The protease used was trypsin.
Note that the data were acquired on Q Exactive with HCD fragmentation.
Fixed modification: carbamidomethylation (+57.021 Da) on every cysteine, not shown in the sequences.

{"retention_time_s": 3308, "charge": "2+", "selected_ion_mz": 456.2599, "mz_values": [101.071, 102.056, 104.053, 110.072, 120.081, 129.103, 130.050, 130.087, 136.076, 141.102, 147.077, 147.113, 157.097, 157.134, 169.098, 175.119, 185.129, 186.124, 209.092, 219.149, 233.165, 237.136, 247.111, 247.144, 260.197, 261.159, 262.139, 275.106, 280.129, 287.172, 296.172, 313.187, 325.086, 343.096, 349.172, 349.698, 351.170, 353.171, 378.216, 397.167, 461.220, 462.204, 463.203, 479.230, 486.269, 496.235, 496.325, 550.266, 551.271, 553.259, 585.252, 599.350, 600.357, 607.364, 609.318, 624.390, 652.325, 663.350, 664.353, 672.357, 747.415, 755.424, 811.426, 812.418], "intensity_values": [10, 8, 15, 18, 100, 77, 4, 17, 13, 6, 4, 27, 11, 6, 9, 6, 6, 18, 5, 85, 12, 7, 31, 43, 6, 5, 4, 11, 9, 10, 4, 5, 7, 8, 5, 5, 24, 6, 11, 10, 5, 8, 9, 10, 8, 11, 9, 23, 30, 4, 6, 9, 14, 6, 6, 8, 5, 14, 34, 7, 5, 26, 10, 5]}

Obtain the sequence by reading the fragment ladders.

Neutral mass 910.505 Da (precursor m/z 456.2599, 2+).

y fragments, read from the C-terminus, starting with one water and one proton (19.018):
y1 147.113: +128.095 = K
y2 260.197: +113.084 = L/I
y4 496.325: +236.128 = a gap that fits H + V (order open)
y5 624.390: +128.065 = Q
y6 755.424: +131.034 = M
Last y -> MH+ (whole peptide): 156.09 = a gap that fits R, or G + V (order open)

With a proton (1.007) as the starting point, the b ladder from the N-terminus reads:
b? 157.097: +156.090 = a gap that fits R, or G + V (order open)
b? 553.259: +396.162 = residues not identified by this step
b? 652.325: +99.066 = V
Last b ion to whole peptide (MH+, less water): 241.18 = a gap that fits K + L/I (order open)

Across the two ladders, b 553.259 to the complement of y 496.325: 137.06 = H

From these steps alone: <156.090>MQHVLK. L = Leu or Ile.

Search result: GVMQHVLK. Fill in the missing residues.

- GV: calculated 156.090, observed 156.090
Calculated mass 910.506 Da; observed 910.505 Da.

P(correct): 0.99
Explained peaks:
y1: 147.11
y2: 260.20
y4: 496.33
y5: 624.39
y6: 755.42
y6++: 378.22
b2: 157.10
b5: 553.26
b6: 652.33
y1-NH3: 130.09
y5-NH3: 607.36
a2: 129.10
int MQH: 397.17
int VMQH: 496.24
imm. Q: 101.07
imm. M: 104.05
imm. H: 110.07